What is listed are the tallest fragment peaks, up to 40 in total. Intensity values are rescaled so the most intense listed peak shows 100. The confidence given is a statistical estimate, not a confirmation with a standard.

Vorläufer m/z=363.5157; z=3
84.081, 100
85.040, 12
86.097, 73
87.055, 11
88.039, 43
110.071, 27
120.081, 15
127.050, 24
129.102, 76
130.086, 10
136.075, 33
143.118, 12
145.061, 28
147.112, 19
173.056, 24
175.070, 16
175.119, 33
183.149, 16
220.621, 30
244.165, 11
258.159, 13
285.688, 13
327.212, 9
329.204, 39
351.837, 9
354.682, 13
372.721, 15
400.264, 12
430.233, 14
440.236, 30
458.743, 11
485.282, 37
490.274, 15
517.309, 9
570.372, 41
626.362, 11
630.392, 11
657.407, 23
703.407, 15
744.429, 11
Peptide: DGGDSSGLRPK (0.99)
PTMs: none
Chemical formula: C43H73N15O18
Share of listed intensity explained: 61%
Bonds covered: 8 of 10
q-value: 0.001
Termini: one end was not made by the enzyme
Fragment annotation: immonium K-NH3 at 84.081, immonium L/I at 86.097, a1 at 88.039, y1-H2O at 129.102, y1-NH3 at 130.086, a2 at 145.061, y1 at 147.112, b2 at 173.056, int. SS at 175.070, y2 at 244.165, y5++ at 285.688, int. GLR at 327.212, y6++ at 329.204, y7++ at 372.721, y3 at 400.264, y8++ at 430.233, y9++ at 458.743, y5 at 570.372, y6 at 657.407, y7 at 744.429

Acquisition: This one is from Maribacter sp. MAR_2009_72. Experimental condition: strain: MAR_2009_72 (DSM 29384); material: cells; medium: HaHa_100V with 0.3 g/L casamino acids; treatment: galactose; dose: 2 g/L; time: harvest at OD600 0.25. Proteolysis was carried out with trypsin. Acquired on Q Exactive HF with HCD.